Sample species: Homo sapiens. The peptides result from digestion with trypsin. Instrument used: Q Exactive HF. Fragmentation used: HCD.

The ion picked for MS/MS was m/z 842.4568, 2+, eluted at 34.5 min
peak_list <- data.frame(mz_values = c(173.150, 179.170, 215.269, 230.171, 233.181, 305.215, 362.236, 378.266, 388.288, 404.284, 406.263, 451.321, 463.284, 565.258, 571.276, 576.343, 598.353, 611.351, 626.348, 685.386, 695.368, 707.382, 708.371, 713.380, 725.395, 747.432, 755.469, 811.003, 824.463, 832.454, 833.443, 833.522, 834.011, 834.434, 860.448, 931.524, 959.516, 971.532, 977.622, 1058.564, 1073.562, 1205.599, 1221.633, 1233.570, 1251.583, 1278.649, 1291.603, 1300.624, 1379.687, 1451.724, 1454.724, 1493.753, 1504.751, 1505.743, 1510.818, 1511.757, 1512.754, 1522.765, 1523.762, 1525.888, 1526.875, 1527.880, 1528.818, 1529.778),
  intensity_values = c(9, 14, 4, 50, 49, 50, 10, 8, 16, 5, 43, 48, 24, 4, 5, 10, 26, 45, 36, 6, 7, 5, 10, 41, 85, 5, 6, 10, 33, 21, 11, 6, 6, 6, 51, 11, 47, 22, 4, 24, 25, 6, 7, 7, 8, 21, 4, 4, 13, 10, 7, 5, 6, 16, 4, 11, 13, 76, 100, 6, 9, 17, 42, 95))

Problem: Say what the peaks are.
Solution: y3 (725.40) | b5 (860.45) | tag ion (305.22) | y1 (451.32) | b6 (959.52) | y2 (611.35) | b1 (406.26) | b4 (713.38) | b3 (626.35) | y4 (824.46) | a3 (598.35) | b7 (1073.56) | y6 (1058.56) | b2 (463.28) | y5 (971.53) | a5 (832.45) | y8 (1278.65) | a6 (931.52) | precursor-H2O++ (833.44) | y3-NH3 (708.37) | a1 (378.27) | b4-H2O (695.37) | y7 (1221.63) | a4 (685.39) | y3-H2O (707.38)

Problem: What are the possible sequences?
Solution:
1) [+304.2071]-TGYSFVNC[+57.0215]K[+304.2071] (99%)

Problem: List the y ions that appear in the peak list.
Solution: y1, y2, y3, y4, y5, y6, y7 and y8.